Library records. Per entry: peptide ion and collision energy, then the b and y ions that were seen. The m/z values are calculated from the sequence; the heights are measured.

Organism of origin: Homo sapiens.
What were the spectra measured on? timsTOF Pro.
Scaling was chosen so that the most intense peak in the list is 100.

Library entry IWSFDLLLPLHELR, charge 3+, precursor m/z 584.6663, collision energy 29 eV
288.203 30 y2
439.266 33 y7++
552.350 40 y9++
609.864 63 y10++
649.298 58 b5
726.914 60 y12++
764.441 100 y6
877.525 85 y7
990.609 33 y8

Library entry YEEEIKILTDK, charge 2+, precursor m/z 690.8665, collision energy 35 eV
363.187 84 y3
551.198 41 b4
959.577 100 y8
1088.620 69 y9
1217.662 53 y10

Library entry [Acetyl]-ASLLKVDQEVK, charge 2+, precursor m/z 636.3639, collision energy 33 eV
246.181 66 y2
314.171 45 b3
427.255 42 b4
503.282 11 y4
618.309 78 y5
654.419 11 b6
717.378 100 y6
769.445 12 b7
845.473 52 y7
897.504 60 b8
958.557 44 y8
1026.547 58 b9
1071.641 28 y9